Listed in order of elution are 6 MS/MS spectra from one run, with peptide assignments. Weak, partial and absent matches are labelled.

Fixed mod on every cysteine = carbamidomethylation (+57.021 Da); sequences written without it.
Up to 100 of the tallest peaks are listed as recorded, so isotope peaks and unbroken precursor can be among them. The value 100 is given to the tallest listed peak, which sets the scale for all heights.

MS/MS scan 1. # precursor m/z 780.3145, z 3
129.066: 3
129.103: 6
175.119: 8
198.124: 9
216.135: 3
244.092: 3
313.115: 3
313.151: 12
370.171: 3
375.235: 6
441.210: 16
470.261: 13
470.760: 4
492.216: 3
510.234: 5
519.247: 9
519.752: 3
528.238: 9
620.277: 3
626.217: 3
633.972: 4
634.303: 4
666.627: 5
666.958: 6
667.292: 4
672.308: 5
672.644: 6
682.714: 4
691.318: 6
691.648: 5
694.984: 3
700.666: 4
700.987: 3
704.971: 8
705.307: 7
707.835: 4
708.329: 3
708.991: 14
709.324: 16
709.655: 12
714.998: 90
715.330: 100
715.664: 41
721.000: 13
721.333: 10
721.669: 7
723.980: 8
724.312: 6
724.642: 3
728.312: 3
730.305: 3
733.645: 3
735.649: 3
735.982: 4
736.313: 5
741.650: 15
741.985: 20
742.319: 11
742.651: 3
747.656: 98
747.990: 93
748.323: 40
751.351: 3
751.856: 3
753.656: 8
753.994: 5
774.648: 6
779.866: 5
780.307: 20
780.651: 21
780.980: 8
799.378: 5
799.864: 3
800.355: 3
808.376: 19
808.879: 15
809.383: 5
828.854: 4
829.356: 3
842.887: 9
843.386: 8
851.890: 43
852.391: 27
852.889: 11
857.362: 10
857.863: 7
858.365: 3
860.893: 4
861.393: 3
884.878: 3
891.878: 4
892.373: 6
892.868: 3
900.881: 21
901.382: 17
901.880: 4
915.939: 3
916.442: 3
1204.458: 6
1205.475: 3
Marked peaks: b2 129.066, y1 175.119, int KS-H2O 198.124, int KS 216.135, b3 244.092, b4-H3PO4 313.115, y3 375.235, b5-H3PO4 441.210, y8-H3PO4(2+) 470.261, y8-H3PO4(2+) 13C 470.760, y8-H2O(2+) 510.234, y8(2+) 519.247, y8(2+) 13C 519.752, b6-H3PO4 528.238, y10(2+) 620.277, b6 626.217, y13-H3PO4(2+) 707.835, y12(2+) 728.312, precursor-H3PO4(3+) 747.656, precursor-H3PO4(3+) 13C 747.990, precursor-H3PO4(3+) 13C2 748.323, y14-H3PO4(2+) 751.351, y14-H3PO4(2+) 13C 751.856, precursor-NH3(3+) 774.648, y6 799.378, y16-H3PO4(2+) 808.376, y16-H3PO4(2+) 13C 808.879, y16-H3PO4(2+) 13C2 809.383, y15(2+) 828.854, y15(2+) 13C 829.356, y17-H3PO4(2+) 851.890, y17-H3PO4(2+) 13C 852.391, y17-H3PO4(2+) 13C2 852.889, y16(2+) 857.362, y16(2+) 13C 857.863, y16(2+) 13C2 858.365, y17-H2O(2+) 891.878, y17-NH3(2+) 892.373, y17-NH3(2+) 13C 892.868, y17(2+) 900.881, y17(2+) 13C 901.382, y17(2+) 13C2 901.880, y18-H3PO4(2+) 915.939, y18-H3PO4(2+) 13C 916.442, b14-H3PO4 1204.458
Call: AGDS[Phospho]KSGGSGSESDHTTRS[Phospho]SLR
Match probability: 45%
Alternative assignments: AGDS[Phospho]KSGGSGSESDHTT[Phospho]RSSLR, probability 25%; AGDS[Phospho]KSGGSGSESDHT[Phospho]TRSSLR, probability 15%; AGDS[Phospho]KSGGSGSESDHTTRSS[Phospho]LR, probability 10%

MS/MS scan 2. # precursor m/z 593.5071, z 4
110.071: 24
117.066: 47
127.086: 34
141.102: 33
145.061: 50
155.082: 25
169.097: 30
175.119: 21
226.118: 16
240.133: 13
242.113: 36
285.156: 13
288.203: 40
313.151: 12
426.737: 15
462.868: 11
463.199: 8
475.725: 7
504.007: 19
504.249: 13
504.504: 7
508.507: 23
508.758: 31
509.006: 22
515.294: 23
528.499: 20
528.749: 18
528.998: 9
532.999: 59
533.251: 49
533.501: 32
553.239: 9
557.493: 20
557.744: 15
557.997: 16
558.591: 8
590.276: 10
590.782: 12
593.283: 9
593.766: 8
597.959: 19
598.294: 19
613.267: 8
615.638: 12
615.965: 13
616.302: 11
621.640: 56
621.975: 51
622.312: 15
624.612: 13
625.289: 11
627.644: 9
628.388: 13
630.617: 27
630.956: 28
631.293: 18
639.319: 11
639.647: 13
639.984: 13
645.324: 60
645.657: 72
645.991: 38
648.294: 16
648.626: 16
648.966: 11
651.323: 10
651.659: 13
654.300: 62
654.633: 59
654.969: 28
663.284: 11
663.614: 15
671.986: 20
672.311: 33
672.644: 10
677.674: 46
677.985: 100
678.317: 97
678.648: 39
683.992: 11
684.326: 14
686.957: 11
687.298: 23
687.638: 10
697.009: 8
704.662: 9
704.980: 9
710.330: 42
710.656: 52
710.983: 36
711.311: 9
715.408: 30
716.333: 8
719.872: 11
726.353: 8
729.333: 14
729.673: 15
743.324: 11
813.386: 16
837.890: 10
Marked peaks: imm(H) 110.071, a2 117.066, b2 145.061, y1 175.119, int GPA 226.118, int PAA 240.133, b3 242.113, a4 285.156, y2 288.203, b4 313.151, y8-H3PO4(2+) 426.737, y8(2+) 475.725, y5-H3PO4 515.294, y19(4+) 557.493, y19(4+) 13C 557.744, y19(4+) 13C2 557.997, y5 613.267, y16(3+) 663.284, y16(3+) 13C 663.614, y17(3+) 686.957, y17(3+) 13C 687.298, y17(3+) 13C2 687.638, y7-H3PO4 715.408, y6 726.353, y7 813.386
Call: SGPAASEHS[Phospho]HRSHHSLASS[Phospho]LR
Match probability: 35%
Alternative assignments: SGPAAS[Phospho]EHSHRSHHSLASS[Phospho]LR, probability 20%; SGPAASEHSHRS[Phospho]HHSLASS[Phospho]LR, probability 15%; SGPAASEHS[Phospho]HRSHHSLAS[Phospho]SLR, probability 10%

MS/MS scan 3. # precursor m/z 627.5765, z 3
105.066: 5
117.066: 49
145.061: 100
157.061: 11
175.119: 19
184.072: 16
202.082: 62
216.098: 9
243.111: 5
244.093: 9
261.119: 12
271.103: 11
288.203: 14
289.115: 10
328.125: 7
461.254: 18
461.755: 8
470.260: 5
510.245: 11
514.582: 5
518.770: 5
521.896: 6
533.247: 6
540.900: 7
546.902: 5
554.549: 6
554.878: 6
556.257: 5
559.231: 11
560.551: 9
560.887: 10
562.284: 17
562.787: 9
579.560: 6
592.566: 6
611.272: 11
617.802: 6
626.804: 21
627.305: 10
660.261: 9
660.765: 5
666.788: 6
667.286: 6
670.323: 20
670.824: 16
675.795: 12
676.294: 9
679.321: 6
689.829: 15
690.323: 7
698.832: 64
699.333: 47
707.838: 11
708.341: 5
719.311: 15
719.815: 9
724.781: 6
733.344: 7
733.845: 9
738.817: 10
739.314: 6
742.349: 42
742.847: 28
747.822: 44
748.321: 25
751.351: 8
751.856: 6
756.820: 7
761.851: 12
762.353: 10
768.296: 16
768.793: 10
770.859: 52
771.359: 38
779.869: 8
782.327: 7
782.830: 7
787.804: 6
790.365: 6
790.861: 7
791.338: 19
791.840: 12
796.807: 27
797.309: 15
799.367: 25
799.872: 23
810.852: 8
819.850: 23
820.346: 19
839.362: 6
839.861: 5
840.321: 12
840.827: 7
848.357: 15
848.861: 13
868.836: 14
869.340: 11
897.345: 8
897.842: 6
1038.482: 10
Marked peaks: a2 117.066, b2 145.061, y1 175.119, b3-H2O 184.072, b3 202.082, a4 261.119, b4-H2O 271.103, y2 288.203, b4 289.115, b5-H2O 328.125, y8-H3PO4(2+) 510.245, y8(2+) 559.231, y14(3+) 560.551, y14(3+) 13C 560.887, y15(3+) 579.560, y10-H3PO4(2+) 611.272, y10(2+) 660.261, y10(2+) 13C 660.765, y11-H3PO4(2+) 675.795, y11-H3PO4(2+) 13C 676.294, y12-H3PO4(2+) 719.311, y12-H3PO4(2+) 13C 719.815, y11(2+) 724.781, y13-H3PO4(2+) 747.822, y13-H3PO4(2+) 13C 748.321, y12(2+) 768.296, y12(2+) 13C 768.793, y13-H2O(2+) 787.804, y14-H3PO4(2+) 791.338, y14-H3PO4(2+) 13C 791.840, y13(2+) 796.807, y13(2+) 13C 797.309, y15-H3PO4(2+) 819.850, y15-H3PO4(2+) 13C 820.346, y14(2+) 840.321, y14(2+) 13C 840.827, y16-H3PO4(2+) 848.357, y16-H3PO4(2+) 13C 848.861, y15(2+) 868.836, y15(2+) 13C 869.340, y16(2+) 897.345, y16(2+) 13C 897.842
Call: SGGSGSESDHTTRS[Phospho]S[Phospho]LR
Match probability: 45%
Alternative assignments: SGGSGSESDHTT[Phospho]RSS[Phospho]LR, probability 25%; SGGSGSESDHT[Phospho]TRSS[Phospho]LR, probability 15%; SGGSGSESDHTT[Phospho]RS[Phospho]SLR, probability 5%

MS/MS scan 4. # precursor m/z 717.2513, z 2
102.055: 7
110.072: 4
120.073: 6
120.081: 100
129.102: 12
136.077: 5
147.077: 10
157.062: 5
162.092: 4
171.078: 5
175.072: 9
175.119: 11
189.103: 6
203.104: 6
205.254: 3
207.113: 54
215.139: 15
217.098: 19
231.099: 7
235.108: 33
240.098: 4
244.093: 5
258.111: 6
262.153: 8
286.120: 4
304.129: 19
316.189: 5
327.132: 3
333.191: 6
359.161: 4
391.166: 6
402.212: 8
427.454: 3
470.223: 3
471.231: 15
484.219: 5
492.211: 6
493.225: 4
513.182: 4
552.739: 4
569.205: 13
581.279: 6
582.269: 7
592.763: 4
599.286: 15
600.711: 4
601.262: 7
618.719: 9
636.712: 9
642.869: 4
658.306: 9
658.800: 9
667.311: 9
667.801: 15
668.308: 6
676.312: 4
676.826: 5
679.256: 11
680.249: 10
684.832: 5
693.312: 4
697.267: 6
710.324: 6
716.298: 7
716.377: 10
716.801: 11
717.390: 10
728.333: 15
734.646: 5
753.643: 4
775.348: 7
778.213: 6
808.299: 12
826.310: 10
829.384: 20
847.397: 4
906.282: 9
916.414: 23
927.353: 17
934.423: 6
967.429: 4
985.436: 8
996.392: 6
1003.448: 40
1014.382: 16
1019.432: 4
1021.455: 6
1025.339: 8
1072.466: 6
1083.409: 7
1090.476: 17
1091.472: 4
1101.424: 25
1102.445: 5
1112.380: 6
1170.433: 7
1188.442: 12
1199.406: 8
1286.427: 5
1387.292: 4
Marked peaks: imm(E) 102.055, imm(F) 120.081, int SS-CO 147.077, int SS-H2O 157.062, int SS 175.072, y1 175.119, int TE-CO 203.104, a2 207.113, b2-H2O 217.098, int TE 231.099, b2 235.108, int EQ-H2O 240.098, int EQ 258.111, y2 262.153, b3-H2O 304.129, y3 333.191, int TEQ 359.161, b4-H2O 391.166, y4-H3PO4 402.212, b5-H2O 492.211, y8(2+) 513.182, y5-H3PO4 569.205, y6-H3PO4 697.267, y6-NH3 778.213, y7-H3PO4 826.310, y7-H2O 906.282, y8-H3PO4 927.353, y9-H3PO4 1014.382, y8 1025.339, y10-H3PO4 1101.424, y9 1112.380, y11-H3PO4 1188.442, y10 1199.406, y11 1286.427
Call: FSSSTEQS[Phospho]S[Phospho]ASR
Match probability: 98%
Residues whose order the peaks leave open: T5-S9

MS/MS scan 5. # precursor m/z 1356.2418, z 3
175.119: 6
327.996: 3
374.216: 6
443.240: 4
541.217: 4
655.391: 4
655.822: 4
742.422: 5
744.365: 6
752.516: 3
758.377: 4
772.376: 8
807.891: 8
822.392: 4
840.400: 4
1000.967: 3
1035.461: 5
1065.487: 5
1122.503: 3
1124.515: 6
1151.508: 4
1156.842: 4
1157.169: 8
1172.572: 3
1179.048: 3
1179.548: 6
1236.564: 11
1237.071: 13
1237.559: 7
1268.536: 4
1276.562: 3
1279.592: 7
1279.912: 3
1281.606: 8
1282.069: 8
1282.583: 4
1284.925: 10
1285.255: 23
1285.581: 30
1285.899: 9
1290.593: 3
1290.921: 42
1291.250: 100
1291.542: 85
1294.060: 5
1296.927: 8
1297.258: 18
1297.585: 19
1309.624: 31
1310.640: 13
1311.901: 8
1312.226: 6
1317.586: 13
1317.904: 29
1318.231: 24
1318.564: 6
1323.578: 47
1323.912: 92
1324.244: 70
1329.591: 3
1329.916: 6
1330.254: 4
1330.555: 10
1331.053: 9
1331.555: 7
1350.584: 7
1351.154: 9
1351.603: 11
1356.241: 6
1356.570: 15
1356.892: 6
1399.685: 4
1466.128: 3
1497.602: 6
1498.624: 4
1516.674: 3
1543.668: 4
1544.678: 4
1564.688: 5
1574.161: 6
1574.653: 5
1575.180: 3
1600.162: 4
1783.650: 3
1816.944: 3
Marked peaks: y1 175.119, y3 374.216, y4-H3PO4 443.240, y4 541.217, y6-H3PO4 655.391, y7-H3PO4 742.422, b8 744.365, b15(2+) 772.376, b16(2+) 807.891, y7-H2O 822.392, y7 840.400, b21(2+) 1000.967, b22(2+) 1065.487, b23(2+) 1122.503, b12 1172.572, b24(2+) 1179.048, b24(2+) 13C 1179.548, b25(2+) 1236.564, b25(2+) 13C 1237.071, y11-H3PO4 1268.536, b13 1309.624, precursor-H3PO4(3+) 1323.578, precursor-H3PO4(3+) 13C 1323.912, precursor-H3PO4(3+) 13C2 1324.244, y25-H3PO4(2+) 1330.555, y25-H3PO4(2+) 13C 1331.053, y25-H3PO4(2+) 13C2 1331.555, precursor-NH3(3+) 1350.584, precursor(3+) 1356.241, precursor(3+) 13C 1356.570, b29(2+) 1466.128, y13-H3PO4 1497.602, y29-H3PO4(2+) 1564.688
Call: TGGIGDSRPPSFHPHAGGGSQENLDNDTET[Phospho]DSLVS[Phospho]AQR
Match probability: 45%
Alternative assignments: TGGIGDSRPPSFHPHAGGGSQENLDNDT[Phospho]ETDSLVS[Phospho]AQR, probability 35%; TGGIGDSRPPSFHPHAGGGSQENLDNDTETDS[Phospho]LVS[Phospho]AQR, probability 10%

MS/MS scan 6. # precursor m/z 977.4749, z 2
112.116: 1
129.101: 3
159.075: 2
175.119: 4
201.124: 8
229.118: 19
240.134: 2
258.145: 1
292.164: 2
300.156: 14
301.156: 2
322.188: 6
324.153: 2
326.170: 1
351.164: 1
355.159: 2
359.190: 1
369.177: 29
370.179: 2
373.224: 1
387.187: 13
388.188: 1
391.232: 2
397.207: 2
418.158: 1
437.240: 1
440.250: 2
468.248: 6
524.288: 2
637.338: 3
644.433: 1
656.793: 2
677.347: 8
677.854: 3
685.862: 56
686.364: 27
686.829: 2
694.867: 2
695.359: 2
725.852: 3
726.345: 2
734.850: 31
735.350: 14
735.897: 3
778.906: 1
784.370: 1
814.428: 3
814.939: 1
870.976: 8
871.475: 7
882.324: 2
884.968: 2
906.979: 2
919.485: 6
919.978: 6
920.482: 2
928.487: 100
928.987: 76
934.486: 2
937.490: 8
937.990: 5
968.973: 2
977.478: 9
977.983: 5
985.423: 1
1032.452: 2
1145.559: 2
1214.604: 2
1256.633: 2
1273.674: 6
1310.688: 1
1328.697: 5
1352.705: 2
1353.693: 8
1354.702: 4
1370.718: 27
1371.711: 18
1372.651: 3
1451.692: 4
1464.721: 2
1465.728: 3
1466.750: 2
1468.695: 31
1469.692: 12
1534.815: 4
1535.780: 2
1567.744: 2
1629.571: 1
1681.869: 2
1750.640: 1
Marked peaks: int AS 159.075, y1 175.119, a2 201.124, b2 229.118, int ASV-H2O 240.134, int ASV 258.145, b3 300.156, b3 13C 301.156, y2 322.188, int PPE 324.153, a4 359.190, b4-H2O 369.177, b4-H2O 13C 370.179, b4 387.187, b4 13C 388.188, int PPEL 437.240, b5-H2O 468.248, y9-H3PO4(2+) 524.288, y11-H3PO4(2+) 637.338, y12-H3PO4(2+) 685.862, y12-H3PO4(2+) 13C 686.364, y12-H2O(2+) 725.852, y12(2+) 734.850, y12(2+) 13C 735.350, y14-H3PO4(2+) 778.906, y15-H3PO4(2+) 814.428, y16-H3PO4(2+) 870.976, y16-H3PO4(2+) 13C 871.475, precursor-H3PO4(2+) 928.487, precursor-H3PO4(2+) 13C 928.987, y8-H3PO4 934.486, precursor-NH3(2+) 968.973, precursor(2+) 977.478, precursor(2+) 13C 977.983, y8 1032.452, y9 1145.559, y11-H3PO4 1273.674, y12-H3PO4 1370.718, y12-H3PO4 13C 1371.711, y12 1468.695, y12 13C 1469.692, y13 1567.744, b16-H3PO4 1681.869
Call: DLASVPPELTASRQS[Phospho]FR
Match probability: 45%
Alternative assignments: DLASVPPELTAS[Phospho]RQSFR, probability 30%; DLASVPPELT[Phospho]ASRQSFR, probability 20%

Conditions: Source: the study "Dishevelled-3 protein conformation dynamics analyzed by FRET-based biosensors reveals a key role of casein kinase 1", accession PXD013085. The biological source of the sample is Homo sapiens. Experimental condition: strain: HEK293; material: immunoprecipitated FLAG-DVL3 gel band from cells; genotype: FLAG-DVL3 overexpression; extract: TiO2 phosphopeptide enrichment; method: nanoLC-MS/MS DDA HCD, 65 min gradient. Protease for the digest: trypsin. Note that fragmentation was by HCD.